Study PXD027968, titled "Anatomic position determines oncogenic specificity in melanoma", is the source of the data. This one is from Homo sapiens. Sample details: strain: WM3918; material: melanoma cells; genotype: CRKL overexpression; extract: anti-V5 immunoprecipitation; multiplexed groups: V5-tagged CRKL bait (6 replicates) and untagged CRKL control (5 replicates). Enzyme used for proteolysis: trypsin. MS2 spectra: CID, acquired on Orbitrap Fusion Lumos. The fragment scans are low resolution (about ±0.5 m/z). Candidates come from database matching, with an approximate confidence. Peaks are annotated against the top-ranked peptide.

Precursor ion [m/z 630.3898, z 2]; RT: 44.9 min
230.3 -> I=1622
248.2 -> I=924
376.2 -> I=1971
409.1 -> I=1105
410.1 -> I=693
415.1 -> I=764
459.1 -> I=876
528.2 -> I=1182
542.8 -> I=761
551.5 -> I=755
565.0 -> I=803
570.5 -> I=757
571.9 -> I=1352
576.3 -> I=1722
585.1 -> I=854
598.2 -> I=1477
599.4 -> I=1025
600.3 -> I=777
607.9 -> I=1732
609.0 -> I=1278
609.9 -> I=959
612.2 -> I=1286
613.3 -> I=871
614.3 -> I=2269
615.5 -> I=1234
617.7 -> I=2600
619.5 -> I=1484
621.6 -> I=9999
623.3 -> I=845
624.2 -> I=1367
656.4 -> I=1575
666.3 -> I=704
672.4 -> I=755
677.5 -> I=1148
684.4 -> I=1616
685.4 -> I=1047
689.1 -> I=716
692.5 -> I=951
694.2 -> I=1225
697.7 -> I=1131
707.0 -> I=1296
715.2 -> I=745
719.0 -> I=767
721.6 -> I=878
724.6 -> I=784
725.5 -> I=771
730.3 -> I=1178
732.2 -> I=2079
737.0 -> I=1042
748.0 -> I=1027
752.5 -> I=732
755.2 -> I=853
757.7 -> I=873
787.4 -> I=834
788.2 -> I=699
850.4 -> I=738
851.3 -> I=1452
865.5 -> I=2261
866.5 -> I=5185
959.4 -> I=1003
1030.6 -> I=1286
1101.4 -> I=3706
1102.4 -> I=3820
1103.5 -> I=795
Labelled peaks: 376.2 (y1 +K[+229.1629]) | 576.3 (y3 +AE) | 732.2 (y5 +GV) | 959.4 (y7 +NL) | 415.1 (b2 +[+229.1629]-AN) | 528.2 (b3 +L) | 585.1 (b4 +G) | 684.4 (b5 +V) | 715.2 (y5-NH3) | 666.3 (b5-H2O) | 866.5 (b7-H2O) | 621.6 (precursor-H2O++)
Candidates:
  [+229.1629]-ANLGVAEK[+229.1629] (95%)
PTMs: a TMT 6/10/11-plex tag on the N-terminus and a TMT 6/10/11-plex tag on K8
Calculated monoisotopic mass: 1258.7651 Da
Observed mass: 1258.765 Da